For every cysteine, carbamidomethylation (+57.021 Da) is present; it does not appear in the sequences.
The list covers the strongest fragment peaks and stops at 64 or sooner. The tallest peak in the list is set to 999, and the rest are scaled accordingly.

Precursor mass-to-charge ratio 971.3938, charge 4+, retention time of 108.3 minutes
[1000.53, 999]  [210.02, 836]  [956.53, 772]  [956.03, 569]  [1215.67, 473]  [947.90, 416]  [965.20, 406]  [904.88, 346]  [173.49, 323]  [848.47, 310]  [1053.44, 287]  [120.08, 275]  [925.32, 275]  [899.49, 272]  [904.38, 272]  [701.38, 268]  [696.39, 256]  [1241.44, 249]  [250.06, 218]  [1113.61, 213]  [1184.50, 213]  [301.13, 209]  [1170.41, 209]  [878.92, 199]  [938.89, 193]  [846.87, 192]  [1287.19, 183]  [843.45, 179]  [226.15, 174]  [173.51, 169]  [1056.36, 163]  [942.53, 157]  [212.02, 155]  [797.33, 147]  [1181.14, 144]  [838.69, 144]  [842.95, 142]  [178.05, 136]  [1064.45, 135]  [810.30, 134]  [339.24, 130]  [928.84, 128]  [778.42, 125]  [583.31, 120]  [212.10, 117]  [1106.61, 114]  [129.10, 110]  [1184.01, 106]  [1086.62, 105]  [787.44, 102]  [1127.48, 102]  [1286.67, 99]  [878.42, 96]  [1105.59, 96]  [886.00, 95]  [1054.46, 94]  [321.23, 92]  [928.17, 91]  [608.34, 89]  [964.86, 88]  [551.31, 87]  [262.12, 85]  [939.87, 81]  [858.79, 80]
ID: HYYTFNTHPGCTNVDSPNFNFQANMDDDSCDAK, highly likely, 90%
Mods: only the fixed ones; Error: +1.1 ppm; Cleavages seen: 14 of 32; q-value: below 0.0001; Protein: Macrophage-expressed gene 1 protein (Mpeg1, A1L314); Residues: 340-372
Annotated peaks: 120.08: imm(F), 129.10: y1-H2O, 301.13: b2, 797.33: b13++, 810.30: y7, 838.69: b21+++, 846.87: b14++, 904.38: b15++, 904.88: b15++ 13C, 925.32: y8, 938.89: b16-H2O++, 947.90: b16++, 1053.44: b18++, 1056.36: y9, 1064.45: b8, 1170.41: y10, 1184.01: b20++, 1184.50: b20++ 13C, 1241.44: y11
Probably co-isolated: KPLPDHVSIVEPKDEILPTTPISEQK (3+, m/z 970.87): 226.15: b2, 339.24: b3, 701.38: y6, 787.44: b7, 1000.53: y9, 1215.67: b11

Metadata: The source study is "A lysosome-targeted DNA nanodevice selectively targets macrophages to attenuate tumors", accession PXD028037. In terms of species, the sample is from Mus musculus. Digest: trypsin. Precursors were fragmented using HCD; instrument: Orbitrap Fusion Lumos.